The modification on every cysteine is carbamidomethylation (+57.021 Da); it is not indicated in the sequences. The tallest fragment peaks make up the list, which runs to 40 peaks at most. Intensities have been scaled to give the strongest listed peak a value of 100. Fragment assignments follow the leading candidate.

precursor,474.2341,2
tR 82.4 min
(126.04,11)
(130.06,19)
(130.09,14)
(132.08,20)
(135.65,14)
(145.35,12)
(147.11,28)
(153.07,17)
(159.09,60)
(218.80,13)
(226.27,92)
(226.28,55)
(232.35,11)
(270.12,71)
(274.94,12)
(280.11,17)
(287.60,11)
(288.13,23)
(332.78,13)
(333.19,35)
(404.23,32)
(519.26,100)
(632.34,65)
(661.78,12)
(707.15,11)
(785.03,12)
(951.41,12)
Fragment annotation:
y1 +K	147.11
y2 +W	333.19
y3 +A	404.23
y4 +D	519.26
y5 +I	632.34
y1-NH3	130.09
a2	288.13
immonium W	159.09
Proposed peptide: EWIDAWK (prob. 99%)
PTMs: none
Matched intensity: 45%
Bond coverage: 5 of 6
Neutral mass: 946.454 Da

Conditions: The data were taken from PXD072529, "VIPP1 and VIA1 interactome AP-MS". Species in the dataset: Synechocystis sp. PCC 6803 and Chlamydomonas reinhardtii. The sample: extract: co-immunoprecipitation eluate, in-gel trypsin digest. Proteolytic enzyme: trypsin. Precursors were fragmented using HCD.